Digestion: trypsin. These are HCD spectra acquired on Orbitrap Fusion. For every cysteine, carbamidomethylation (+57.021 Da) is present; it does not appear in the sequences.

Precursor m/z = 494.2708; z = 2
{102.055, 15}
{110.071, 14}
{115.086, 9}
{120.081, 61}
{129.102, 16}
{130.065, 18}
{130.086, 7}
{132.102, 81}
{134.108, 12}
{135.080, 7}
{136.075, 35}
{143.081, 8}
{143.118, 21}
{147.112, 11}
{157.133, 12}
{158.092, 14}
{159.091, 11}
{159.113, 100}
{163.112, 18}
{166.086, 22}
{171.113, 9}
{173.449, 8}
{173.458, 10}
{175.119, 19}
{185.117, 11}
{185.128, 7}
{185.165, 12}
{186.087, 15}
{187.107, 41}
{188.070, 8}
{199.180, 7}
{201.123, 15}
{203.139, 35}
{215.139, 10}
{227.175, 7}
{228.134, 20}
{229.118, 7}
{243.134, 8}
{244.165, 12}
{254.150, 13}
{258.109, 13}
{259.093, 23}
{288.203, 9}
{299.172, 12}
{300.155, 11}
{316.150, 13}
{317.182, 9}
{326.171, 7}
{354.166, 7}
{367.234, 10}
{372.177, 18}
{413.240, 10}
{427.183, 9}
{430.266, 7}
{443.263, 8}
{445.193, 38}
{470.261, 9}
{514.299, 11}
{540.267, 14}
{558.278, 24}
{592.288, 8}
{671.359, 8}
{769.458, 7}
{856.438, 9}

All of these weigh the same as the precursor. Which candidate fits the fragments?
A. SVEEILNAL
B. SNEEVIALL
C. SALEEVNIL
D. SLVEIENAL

A, namely SVEEILNAL.

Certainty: high, 99%
Identified fragments: 102.055 = imm(E); 132.102 = y1; 159.113 = a2; 185.128 = y2-H2O; 187.107 = b2; 203.139 = y2; 299.172 = y3-H2O; 300.155 = y3-NH3; 316.150 = b3; 317.182 = y3; 354.166 = EEI-H2O internal; 372.177 = EEI internal; 413.240 = y4-NH3; 427.183 = b4-H2O; 430.266 = y4; 445.193 = b4; 470.261 = EILN internal; 540.267 = b5-H2O; 558.278 = b5; 671.359 = b6; 856.438 = b8